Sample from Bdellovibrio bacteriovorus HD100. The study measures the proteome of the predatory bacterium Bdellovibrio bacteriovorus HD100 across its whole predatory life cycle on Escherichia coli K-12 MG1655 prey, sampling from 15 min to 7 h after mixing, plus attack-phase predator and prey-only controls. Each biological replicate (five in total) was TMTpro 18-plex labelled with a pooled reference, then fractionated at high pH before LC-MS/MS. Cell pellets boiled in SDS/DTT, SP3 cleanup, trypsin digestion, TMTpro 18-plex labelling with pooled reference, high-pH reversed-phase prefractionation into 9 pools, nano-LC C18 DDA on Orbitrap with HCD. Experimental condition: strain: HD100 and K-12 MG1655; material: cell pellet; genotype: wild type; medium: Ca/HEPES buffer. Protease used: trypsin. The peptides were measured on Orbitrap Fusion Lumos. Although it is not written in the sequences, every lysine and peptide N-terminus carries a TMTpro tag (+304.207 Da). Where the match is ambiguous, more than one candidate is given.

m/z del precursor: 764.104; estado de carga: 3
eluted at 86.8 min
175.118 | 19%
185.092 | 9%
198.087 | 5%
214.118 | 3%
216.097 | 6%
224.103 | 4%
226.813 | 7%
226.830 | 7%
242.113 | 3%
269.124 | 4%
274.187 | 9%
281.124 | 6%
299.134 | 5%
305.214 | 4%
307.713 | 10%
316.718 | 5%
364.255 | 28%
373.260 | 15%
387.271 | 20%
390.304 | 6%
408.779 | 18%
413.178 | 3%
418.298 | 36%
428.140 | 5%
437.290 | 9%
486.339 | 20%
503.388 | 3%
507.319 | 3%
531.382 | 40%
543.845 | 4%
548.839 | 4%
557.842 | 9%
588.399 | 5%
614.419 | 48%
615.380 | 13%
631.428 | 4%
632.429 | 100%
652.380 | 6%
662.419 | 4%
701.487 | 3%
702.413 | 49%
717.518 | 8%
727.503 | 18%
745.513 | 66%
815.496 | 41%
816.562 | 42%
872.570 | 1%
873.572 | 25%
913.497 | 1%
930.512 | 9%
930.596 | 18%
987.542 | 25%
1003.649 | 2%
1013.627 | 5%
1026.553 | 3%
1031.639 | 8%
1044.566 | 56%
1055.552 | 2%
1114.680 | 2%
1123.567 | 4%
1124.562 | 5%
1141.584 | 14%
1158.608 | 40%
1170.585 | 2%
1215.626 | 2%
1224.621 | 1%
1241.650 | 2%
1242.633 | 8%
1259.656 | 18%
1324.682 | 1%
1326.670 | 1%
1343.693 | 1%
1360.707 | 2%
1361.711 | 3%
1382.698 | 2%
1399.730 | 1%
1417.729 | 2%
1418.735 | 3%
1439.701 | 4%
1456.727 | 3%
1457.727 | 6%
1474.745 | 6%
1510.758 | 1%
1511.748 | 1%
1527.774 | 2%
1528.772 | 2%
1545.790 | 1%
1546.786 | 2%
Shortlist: {"LLTLAGGTTNGGDLSEVLVR": 0.90, "LITLAGGTTNGGDLSEVIVR": 0.05}
I/L variants: identical fragment masses.
Modifications: only the fixed ones
Calculated monoisotopic mass: 2289.2865 Da
Backbone bonds with an ion: 18 of 19
From protein: Soluble ligand binding domain-containing protein (Bd3283, Q6MI86)
Position in protein: 79-98
Measured neutral mass: 2289.290 Da
Ion assignments, taking the likeliest candidate: y1 +R at 175.118 | y2 +V at 274.187 | y3 +L at 387.271 | y4 +V at 486.339 | y5 +E at 615.380 | y6 +S at 702.413 | y7 +L at 815.496 | y9 +GD at 987.542 | y10 +G at 1044.566 | y11 +N at 1158.608 | y12 +T at 1259.656 | y13 +T at 1360.707 | y14 +G at 1417.729 | y15 +G at 1474.745 | y16 +A at 1545.790 | b1 +L at 418.298 | b2 +L at 531.382 | b3 +T at 632.429 | b4 +L at 745.513 | b6 +AG at 873.572 | b7 +G at 930.596 | b8 +T at 1031.639 | y8-NH3 at 913.497 | y10-H2O at 1026.553 | y11-NH3 at 1141.584 | y12-H2O at 1241.650 | y12-NH3 at 1242.633 | y15-H2O at 1456.727 | y15-NH3 at 1457.727 | y16-H2O at 1527.774 | b3-H2O at 614.419 | b4-H2O at 727.503 | b8-H2O at 1013.627 | b9-H2O at 1114.680 | a1 at 390.304 | a2 at 503.388 | a4 at 717.518 | a8 at 1003.649 | internal TN-H2O at 198.087 | internal TN at 216.097 | intact tag at 305.214 | y13 13C at 1361.711 | y14 13C at 1418.735 | y16-H2O 13C at 1528.772 | y16 13C at 1546.786